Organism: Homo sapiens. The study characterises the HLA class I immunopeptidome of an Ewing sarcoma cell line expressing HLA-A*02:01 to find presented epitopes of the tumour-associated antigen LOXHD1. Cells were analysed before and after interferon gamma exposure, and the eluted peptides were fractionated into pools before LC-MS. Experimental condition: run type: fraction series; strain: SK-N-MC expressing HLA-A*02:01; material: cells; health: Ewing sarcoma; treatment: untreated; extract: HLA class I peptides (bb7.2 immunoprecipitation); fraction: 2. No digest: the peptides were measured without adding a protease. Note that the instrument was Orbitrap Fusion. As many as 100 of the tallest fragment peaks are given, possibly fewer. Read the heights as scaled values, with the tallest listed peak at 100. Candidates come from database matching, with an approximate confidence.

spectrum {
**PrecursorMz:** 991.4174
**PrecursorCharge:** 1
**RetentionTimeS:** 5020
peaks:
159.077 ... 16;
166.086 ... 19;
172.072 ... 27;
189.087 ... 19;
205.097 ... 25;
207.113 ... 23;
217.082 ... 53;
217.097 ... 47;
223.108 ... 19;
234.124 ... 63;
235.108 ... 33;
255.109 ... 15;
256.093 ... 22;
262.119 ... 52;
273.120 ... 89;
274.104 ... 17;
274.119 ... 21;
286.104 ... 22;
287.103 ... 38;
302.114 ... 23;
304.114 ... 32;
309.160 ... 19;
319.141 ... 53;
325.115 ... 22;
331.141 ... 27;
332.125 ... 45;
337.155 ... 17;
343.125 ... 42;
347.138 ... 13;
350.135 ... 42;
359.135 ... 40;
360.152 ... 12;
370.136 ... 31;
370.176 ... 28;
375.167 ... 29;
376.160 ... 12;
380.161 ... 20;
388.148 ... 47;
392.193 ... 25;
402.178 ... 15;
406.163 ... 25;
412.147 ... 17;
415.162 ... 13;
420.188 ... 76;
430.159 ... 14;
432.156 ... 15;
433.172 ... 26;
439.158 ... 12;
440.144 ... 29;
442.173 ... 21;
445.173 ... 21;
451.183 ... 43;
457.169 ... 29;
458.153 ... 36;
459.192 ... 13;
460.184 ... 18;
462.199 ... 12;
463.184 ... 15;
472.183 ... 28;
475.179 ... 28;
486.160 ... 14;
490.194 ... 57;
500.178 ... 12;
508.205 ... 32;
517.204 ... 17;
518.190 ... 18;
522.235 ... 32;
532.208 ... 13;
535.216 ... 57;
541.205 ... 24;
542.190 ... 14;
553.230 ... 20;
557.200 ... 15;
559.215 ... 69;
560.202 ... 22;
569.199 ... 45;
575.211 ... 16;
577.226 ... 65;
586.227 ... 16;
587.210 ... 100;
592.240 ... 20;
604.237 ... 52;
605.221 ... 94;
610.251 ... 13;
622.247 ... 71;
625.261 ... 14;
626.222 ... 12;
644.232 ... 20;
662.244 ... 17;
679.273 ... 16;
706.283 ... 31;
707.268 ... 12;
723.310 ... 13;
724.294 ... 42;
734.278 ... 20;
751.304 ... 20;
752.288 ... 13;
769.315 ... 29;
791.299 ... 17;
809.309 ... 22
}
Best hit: FSDTGNFGF (confident)
Formula: C46H58N10O15; Share of listed intensity explained: 36%; Cleavages seen: 7 of 8; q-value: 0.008; Protein's organism: Homo sapiens
Peaks accounted for:
* 166.086 = y1
* 223.108 = y2
* 370.176 = y3
* 235.108 = b2
* 350.135 = b3
* 451.183 = b4
* 508.205 = b5
* 622.247 = b6
* 769.315 = b7
* 205.097 = y2-H2O
* 625.261 = y6-NH3
* 433.172 = b4-H2O
* 490.194 = b5-H2O
* 604.237 = b6-H2O
* 605.221 = b6-NH3
* 751.304 = b7-H2O
* 752.288 = b7-NH3
* 809.309 = b8-NH3
* 207.113 = a2
* 255.109 = internal-TGN-H2O
* 256.093 = internal-DTG-H2O
* 273.120 = internal-TGN
* 274.104 = internal-DTG
* 286.104 = internal-SDT-H2O
* 304.114 = internal-SDT
* 319.141 = internal-GNF
* 376.160 = internal-GNFG
* 388.148 = internal-DTGN
* 420.188 = internal-TGNF